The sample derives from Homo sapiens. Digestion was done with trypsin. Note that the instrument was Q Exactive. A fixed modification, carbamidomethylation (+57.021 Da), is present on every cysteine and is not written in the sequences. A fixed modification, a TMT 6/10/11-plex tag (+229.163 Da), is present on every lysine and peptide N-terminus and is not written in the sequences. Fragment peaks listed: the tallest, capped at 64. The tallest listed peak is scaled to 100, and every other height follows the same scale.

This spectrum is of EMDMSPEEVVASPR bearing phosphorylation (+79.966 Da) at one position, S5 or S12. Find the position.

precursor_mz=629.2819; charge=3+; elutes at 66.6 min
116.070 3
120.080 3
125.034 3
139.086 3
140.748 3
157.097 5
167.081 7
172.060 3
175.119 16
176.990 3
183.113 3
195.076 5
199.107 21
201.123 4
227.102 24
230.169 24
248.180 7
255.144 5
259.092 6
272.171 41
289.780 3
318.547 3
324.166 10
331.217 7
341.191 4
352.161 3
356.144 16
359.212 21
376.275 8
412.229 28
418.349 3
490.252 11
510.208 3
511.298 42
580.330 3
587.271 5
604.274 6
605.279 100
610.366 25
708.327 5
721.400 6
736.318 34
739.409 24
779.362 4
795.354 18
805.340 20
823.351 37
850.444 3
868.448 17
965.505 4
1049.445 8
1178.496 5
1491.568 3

Assigned site S12: EMDMSPEEVVAS(ph)PR. What is seen for b5 at 823.351, b7 at 1049.445 and b8 at 1178.496 fits S12 and does not fit S5.

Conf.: firm, 99%
Peak assignments: [(175.12, "y1"), (199.11, "internal-PE-CO"), (227.10, "internal-PE"), (230.17, "whole tag"), (255.14, "y2-NH3"), (259.09, "internal-EE"), (272.17, "y2"), (331.22, "a1"), (341.19, "y3-H3PO4"), (356.14, "internal-PEE"), (359.21, "b1"), (412.23, "y4-H3PO4"), (490.25, "b2"), (510.21, "y4"), (511.30, "y5-H3PO4"), (587.27, "b3-H2O"), (605.28, "b3"), (610.37, "y6-H3PO4"), (708.33, "a4"), (736.32, "b4"), (739.41, "y7-H3PO4"), (795.35, "a5"), (805.34, "b5-H2O"), (823.35, "b5"), (868.45, "y8-H3PO4"), (965.51, "y9-H3PO4"), (1049.45, "b7"), (1178.50, "b8")]